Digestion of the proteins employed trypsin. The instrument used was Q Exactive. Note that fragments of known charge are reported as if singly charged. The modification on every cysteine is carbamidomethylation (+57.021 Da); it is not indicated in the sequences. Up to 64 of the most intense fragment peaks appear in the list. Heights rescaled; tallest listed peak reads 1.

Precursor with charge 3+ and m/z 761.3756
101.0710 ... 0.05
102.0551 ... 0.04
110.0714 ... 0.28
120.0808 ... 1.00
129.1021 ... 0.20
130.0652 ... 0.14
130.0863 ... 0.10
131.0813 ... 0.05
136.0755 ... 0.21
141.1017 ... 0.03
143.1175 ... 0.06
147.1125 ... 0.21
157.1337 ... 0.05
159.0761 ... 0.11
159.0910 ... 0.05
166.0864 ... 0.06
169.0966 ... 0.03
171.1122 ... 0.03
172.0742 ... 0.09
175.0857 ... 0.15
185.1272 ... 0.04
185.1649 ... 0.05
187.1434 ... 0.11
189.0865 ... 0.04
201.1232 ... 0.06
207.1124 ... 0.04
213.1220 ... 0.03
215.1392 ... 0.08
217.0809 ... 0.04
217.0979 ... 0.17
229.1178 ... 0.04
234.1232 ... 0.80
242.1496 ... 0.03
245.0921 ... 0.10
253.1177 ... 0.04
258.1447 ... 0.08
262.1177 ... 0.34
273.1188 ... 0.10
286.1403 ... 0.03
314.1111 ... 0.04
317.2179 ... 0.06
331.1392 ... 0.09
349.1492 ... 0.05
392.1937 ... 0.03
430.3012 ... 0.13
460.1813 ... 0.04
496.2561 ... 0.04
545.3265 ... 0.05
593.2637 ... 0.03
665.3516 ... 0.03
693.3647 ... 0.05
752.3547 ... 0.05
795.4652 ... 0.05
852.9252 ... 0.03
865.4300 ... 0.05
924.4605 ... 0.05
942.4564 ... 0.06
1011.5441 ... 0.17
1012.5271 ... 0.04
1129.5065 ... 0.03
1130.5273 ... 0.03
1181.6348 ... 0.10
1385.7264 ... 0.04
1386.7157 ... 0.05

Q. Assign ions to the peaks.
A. 120.0808: Imm-F, 234.1232: a2, 262.1177: b2, 110.0714: Imm-H, 147.1125: y1, 129.1021: y1-H2O, 1011.5441: y9, 430.3012: y4, 159.0761: internal-TG, 130.0863: y1-NH3, 245.0921: b2-NH3, 273.1188: internal-TGN, 1181.6348: y11, 331.1392: b3-H2O, 258.1447: internal-GIS, 143.1175: internal-GI-CO, 201.1232: internal-IS, 317.2179: y3, 349.1492: b3, 545.3265: y5, 693.3647: y13++, 795.4652: y7, 131.0813: internal-TG-CO, 229.1178: internal-ID, 1385.7264: y13, 102.0551: Imm-E, 460.1813: b4-H2O, 217.0809: internal-SE, 189.0865: internal-SE-CO, 171.1122: internal-GI, 286.1403: internal-DLG

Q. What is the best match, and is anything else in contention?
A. NFSETGNFGFGISEHIDLGIK - high

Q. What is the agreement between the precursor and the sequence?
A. The theoretical m/z is 761.3744, which gives an error of +1.5 ppm.

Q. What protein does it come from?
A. Ribosomal 60S subunit protein L11B (DASC09_010790, A0AAV5QGG4, Saccharomycopsis crataegensis), residues 113 to 133.

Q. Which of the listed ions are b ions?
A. b2 and b3.